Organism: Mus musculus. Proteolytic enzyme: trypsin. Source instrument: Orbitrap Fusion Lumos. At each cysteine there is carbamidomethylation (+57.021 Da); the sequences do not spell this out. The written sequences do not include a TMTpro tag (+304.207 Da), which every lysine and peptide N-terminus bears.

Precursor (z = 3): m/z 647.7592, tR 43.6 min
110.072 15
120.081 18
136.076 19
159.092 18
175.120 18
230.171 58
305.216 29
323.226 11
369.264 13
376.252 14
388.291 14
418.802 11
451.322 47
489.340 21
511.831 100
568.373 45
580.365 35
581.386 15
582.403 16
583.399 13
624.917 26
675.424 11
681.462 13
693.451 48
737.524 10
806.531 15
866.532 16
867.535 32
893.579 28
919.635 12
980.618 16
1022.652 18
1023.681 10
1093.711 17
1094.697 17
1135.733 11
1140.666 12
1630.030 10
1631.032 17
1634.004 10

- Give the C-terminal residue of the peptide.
  K = lysine.

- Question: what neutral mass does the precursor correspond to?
  Evaluating 3 × (m/z − 1.00728) gives 1940.256 Da.

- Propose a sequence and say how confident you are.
  1. KVADLILEK | almost certain, 99%

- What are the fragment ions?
  305.216 [intact tag] | 369.264 [b1++] | 418.802 [b2++] | 451.322 [y1+] | 511.831 [b4++] | 568.373 [b5++] | 580.365 [y2+] | 624.917 [b6++] | 681.462 [b7++] | 693.451 [y3+] | 737.524 [b1+] | 806.531 [y4+] | 1022.652 [b4+] | 1135.733 [b5+]